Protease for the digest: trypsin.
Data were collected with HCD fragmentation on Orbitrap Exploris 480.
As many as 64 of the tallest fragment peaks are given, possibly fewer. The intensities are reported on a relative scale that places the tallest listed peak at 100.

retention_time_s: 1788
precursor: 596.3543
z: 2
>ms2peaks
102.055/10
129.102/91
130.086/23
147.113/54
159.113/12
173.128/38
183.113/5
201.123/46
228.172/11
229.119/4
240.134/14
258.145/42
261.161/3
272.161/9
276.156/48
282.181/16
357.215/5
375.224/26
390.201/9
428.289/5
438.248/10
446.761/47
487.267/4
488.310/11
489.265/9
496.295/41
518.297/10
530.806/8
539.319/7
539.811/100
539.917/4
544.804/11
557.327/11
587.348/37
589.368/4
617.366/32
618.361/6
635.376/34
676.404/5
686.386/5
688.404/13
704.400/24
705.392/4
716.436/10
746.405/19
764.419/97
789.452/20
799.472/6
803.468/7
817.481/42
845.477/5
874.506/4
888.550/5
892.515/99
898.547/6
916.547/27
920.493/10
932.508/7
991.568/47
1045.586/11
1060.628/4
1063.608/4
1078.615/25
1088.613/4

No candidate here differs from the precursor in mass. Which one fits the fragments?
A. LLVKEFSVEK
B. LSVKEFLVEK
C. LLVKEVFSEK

B. Matched b and y ions stand at 8 for A, 18 for B and 6 for C.

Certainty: secure
Peak annotations:
- 147.113: y1
- 276.156: y2
- 375.224: y3
- 488.310: y4
- 635.376: y5
- 764.419: y6
- 892.515: y7
- 446.761: y7^2+
- 496.295: y8^2+
- 1078.615: y9
- 539.811: y9^2+
- 201.123: b2
- 428.289: b4
- 557.327: b5
- 704.400: b6
- 817.481: b7
- 916.547: b8
- 1045.586: b9
- 129.102: y1-H2O
- 130.086: y1-NH3
- 258.145: y2-H2O
- 357.215: y3-H2O
- 617.366: y5-H2O
- 746.405: y6-H2O
- 874.506: y7-H2O
- 438.248: y7-NH3^2+
- 530.806: y9-H2O^2+
- 183.113: b2-H2O
- 282.181: b3-H2O
- 539.319: b5-H2O
- 686.386: b6-H2O
- 799.472: b7-H2O
- 898.547: b8-H2O
- 173.128: a2
- 676.404: a6
- 888.550: a8
- 587.348: precursor-H2O^2+
- 228.172: internal-VK
- 229.119: internal-VE
- 261.161: internal-FL
- 390.201: internal-EFL
- 518.297: internal-KEFL
- 102.055: imm. E